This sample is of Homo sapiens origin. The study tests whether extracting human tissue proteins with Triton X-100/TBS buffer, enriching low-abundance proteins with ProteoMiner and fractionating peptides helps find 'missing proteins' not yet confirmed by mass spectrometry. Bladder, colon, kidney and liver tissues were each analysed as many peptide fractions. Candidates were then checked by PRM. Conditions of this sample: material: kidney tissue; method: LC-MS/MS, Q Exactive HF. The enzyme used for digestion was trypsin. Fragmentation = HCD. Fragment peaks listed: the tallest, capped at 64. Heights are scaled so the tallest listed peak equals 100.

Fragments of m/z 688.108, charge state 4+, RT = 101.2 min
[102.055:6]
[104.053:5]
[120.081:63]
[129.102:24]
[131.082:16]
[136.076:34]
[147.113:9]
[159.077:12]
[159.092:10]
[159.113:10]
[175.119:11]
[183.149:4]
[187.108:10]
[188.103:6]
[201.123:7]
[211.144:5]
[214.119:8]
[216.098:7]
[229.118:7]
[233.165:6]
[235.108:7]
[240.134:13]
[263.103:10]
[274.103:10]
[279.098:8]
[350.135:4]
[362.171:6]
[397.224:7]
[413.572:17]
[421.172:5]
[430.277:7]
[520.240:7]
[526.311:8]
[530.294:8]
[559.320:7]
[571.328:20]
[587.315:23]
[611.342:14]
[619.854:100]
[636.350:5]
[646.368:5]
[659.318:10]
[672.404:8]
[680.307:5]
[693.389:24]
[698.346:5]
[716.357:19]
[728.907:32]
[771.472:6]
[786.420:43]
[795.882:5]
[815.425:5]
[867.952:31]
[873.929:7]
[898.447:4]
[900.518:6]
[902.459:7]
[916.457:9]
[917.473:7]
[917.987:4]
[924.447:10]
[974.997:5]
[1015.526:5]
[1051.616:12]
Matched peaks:
175.12 y1 +R
646.37 y5
571.33 y9++
619.85 y10++ +P
413.57 y10+++
693.39 y11++ +F
728.91 y12++ +A
786.42 y13++ +D
867.95 y14++ +Y
975.00 y16++ +DV
916.46 b7
1015.53 b8 +V
611.34 y10-NH3++
240.13 b2-H2O
636.35 b5-H2O
898.45 b7-H2O
795.88 b13-H2O++
102.06 a1
183.15 internal-PL-CO
211.14 internal-PL
235.11 internal-FD-CO
263.10 internal-FD
279.10 internal-YD
350.14 internal-YDA
362.17 internal-FDV
397.22 internal-PLW
659.32 internal-PLWFD
120.08 imm(F)
136.08 imm(Y)
159.09 imm(W)
Best match: EKPLWFDVYDAFPPLREPVFQR, 90%
Mods: none | Elemental formula: C133H189N31O33 | Calculated mass: 2748.4064 Da | Bonds covered: 10 of 21 | Protein match: Small ribosomal subunit protein mS23 (MRPS23, Q9Y3D9) | Protein positions: 27-48 | Neutral mass: 2748.403 Da